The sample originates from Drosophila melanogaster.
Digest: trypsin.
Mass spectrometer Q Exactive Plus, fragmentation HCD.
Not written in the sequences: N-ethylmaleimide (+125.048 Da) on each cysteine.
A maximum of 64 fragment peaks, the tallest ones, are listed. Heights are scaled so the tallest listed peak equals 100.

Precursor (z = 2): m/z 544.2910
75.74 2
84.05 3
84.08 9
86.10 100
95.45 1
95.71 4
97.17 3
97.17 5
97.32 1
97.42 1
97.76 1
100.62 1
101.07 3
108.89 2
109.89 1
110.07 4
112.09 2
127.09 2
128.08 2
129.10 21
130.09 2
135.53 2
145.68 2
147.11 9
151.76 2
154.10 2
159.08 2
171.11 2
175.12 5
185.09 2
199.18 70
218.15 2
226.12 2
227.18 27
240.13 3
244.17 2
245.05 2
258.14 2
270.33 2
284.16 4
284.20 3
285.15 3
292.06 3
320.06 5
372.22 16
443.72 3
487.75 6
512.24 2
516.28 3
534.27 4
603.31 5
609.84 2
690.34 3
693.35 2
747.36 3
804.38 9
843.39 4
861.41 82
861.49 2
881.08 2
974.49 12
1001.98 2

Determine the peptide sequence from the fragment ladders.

The neutral mass calculated from the precursor m/z 544.2910 and charge 2+ is 1086.567 Da.

y ladder, read from the C-terminal end, beginning with water plus a proton (19.018):
y1 147.11: +128.09 = K
y3 372.22: +225.11 = a gap that fits P + Q (order open)
y5 516.28: +144.06 = a gap that fits G + S (order open)
y6 603.31: +87.03 = S
y7 690.34: +87.03 = S
y8 747.36: +57.02 = G
y9 804.38: +57.02 = G
y10 861.41: +57.03 = G
y11 974.49: +113.08 = L/I
From the last y ion to the intact peptide (MH+): 113.08 = L/I

b series read N-terminus first; origin at a proton (1.007):
b2 227.18: +226.17 = perhaps L/I + L/I
b3 284.20: +57.02 = G

So far the sequence reads LLGGGSS[144.06 Da][225.11 Da]K, with masses in place of the unread parts. L stands for leucine or isoleucine, which have the same mass.

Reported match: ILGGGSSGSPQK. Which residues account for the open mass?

144.06 Da is GS, whose residues add up to 144.053.
225.11 Da is PQ, whose residues add up to 225.111.
The whole peptide comes to 1086.567 Da, against 1086.567 measured.

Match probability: 0.99
What each peak is:
y1	147.11
y3	372.22
y5	516.28
y6	603.31
y7	690.34
y8	747.36
y9	804.38
y10	861.41
y11	974.49
y11 2+	487.75
b2	227.18
b3	284.20
y1-H2O	129.10
y1-NH3	130.09
y2-NH3	258.14
y10-H2O	843.39
a2	199.18
int(LG)	171.11
int(SP)	185.09
int(PQ)	226.12
int(LGGG)	285.15
imm Q-NH3	84.05
imm K-NH3	84.08
imm L/I	86.10
imm Q	101.07